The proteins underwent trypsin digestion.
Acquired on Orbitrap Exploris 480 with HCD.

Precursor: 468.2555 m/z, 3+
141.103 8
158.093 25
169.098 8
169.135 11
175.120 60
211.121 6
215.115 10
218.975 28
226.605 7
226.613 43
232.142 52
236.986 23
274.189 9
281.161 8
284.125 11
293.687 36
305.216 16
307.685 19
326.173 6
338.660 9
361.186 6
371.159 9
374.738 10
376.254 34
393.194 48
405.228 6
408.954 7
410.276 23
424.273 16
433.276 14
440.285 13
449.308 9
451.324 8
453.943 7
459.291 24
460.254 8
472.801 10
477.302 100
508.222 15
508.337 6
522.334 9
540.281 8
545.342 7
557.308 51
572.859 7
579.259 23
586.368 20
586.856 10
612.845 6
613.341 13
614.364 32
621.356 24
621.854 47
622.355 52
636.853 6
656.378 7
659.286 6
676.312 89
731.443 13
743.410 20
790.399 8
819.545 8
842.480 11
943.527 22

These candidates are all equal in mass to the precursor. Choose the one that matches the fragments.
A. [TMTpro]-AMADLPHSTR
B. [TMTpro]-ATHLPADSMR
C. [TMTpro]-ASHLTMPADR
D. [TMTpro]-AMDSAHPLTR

B, namely [TMTpro]-ATHLPADSMR. Ion matches (b and y): 2 for A, 10 for B, 4 for C and 2 for D.

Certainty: 99%
Marked peaks:
ion	m/z
internal-PA-CO	141.103
y1-NH3+	158.093
internal-PA	169.098
y1+	175.120
internal-PAD	284.125
tag ion	305.216
b3++	307.685
y6++	338.660
internal-PADS	371.159
b1+	376.254
y3+	393.194
a2+	449.308
b2-H2O+	459.291
b2+	477.302
y4+	508.222
y5+	579.259
a3+	586.368
b3+	614.364
y6-NH3+	659.286
y6+	676.312